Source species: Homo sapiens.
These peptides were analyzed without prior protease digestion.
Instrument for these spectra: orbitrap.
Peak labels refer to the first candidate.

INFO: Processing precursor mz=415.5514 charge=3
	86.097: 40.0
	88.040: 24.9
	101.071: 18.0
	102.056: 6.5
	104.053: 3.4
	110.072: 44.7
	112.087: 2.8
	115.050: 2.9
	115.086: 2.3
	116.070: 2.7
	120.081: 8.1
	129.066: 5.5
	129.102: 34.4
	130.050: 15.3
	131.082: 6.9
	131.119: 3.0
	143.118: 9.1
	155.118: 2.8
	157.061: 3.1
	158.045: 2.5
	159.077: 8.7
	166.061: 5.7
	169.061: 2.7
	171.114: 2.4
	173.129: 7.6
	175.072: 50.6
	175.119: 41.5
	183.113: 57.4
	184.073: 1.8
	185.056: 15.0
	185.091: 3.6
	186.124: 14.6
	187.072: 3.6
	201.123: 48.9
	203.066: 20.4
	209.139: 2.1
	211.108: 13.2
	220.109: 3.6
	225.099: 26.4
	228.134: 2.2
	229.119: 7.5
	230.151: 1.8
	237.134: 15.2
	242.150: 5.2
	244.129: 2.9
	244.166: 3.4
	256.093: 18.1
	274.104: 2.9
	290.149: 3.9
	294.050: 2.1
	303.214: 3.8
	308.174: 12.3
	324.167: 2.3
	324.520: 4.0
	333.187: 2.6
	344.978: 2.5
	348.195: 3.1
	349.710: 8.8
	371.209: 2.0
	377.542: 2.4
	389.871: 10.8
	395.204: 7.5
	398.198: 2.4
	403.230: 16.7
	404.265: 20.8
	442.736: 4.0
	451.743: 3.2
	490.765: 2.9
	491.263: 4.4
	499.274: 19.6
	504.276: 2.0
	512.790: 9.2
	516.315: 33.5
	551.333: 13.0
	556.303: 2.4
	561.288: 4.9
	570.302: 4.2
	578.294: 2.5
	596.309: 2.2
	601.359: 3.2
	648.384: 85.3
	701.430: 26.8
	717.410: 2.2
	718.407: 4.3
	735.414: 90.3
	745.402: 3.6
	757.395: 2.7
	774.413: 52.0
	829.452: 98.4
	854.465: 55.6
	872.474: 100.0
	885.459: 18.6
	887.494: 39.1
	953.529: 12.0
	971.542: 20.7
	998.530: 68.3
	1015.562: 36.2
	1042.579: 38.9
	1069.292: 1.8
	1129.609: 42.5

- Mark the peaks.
  m/z 175.119: y1
m/z 303.214: y2
m/z 404.265: y3
m/z 551.333: y4
m/z 648.384: y5
m/z 735.414: y6
m/z 872.474: y7
m/z 971.542: y8
m/z 324.520: y8+++
m/z 1042.579: y9
m/z 348.195: y9+++
m/z 1129.609: y10
m/z 203.066: b2
m/z 274.104: b3
m/z 717.410: y6-H2O
m/z 854.465: y7-H2O
m/z 953.529: y8-H2O
m/z 512.790: y9-H2O++
m/z 556.303: y10-H2O++
m/z 185.056: b2-H2O
m/z 256.093: b3-H2O
m/z 88.040: a1
m/z 175.072: a2
m/z 131.082: internal SA-CO
m/z 143.118: internal AV-CO
m/z 159.077: internal SA
m/z 171.114: internal AV
m/z 185.091: internal SP
m/z 209.139: internal VH-CO
m/z 225.099: internal HS
m/z 230.151: internal TK
m/z 237.134: internal VH
m/z 308.174: internal AVH
m/z 324.167: internal VHS
m/z 395.204: internal SAVH
m/z 110.072: immonium H
m/z 112.087: immonium R-NH3
m/z 120.081: immonium F

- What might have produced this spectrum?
  DSAVHSPFTKR
Match probability: 99%